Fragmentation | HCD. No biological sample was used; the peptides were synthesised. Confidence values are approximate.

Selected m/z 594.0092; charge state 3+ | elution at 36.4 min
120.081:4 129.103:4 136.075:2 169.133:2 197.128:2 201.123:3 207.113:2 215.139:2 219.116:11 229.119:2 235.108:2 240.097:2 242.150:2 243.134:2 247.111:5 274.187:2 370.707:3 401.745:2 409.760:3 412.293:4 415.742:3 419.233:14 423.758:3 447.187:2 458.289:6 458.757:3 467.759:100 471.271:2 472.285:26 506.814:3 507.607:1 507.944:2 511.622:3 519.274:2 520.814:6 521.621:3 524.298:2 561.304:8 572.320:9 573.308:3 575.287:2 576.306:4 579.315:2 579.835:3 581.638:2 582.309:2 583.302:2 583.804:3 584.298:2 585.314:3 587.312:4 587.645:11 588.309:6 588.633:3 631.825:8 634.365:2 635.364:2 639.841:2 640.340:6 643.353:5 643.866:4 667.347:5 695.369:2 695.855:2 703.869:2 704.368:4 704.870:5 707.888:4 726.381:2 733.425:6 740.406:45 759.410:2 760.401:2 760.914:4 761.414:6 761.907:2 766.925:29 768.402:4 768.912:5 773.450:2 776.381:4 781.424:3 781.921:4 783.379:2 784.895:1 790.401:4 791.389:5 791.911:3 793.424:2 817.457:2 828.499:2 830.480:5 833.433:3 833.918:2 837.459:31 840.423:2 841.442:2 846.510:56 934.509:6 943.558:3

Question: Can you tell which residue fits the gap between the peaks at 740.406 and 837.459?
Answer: The residue mass of proline (P) is 97.053, which matches the gap of 97.053.

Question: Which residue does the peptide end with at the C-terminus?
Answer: Arginine (R).

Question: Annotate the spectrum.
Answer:
- 471.271: y4
- 572.320: y5
- 643.353: y6
- 740.406: y7
- 370.707: y7^2+
- 837.459: y8
- 419.233: y8^2+
- 934.509: y9
- 467.759: y9^2+
- 524.298: y10^2+
- 235.108: b2
- 733.425: b7
- 846.510: b8
- 423.758: b8^2+
- 943.558: b9
- 472.285: b9^2+
- 520.814: b10^2+
- 458.757: y9-18^2+
- 828.499: b8-18
- 207.113: a2
- 201.123: internal SL
- 412.293: internal LKAV
- 120.081: imm. F

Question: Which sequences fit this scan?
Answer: FSSLKAVLPPPATQAPR - 99%

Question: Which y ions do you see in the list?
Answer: y4, y5, y6, y7, y8, y9 and y10.

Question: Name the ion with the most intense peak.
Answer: m/z 467.759 is identified as y9^2+, representing the last 9 residues (PPPATQAPR), charge 2+.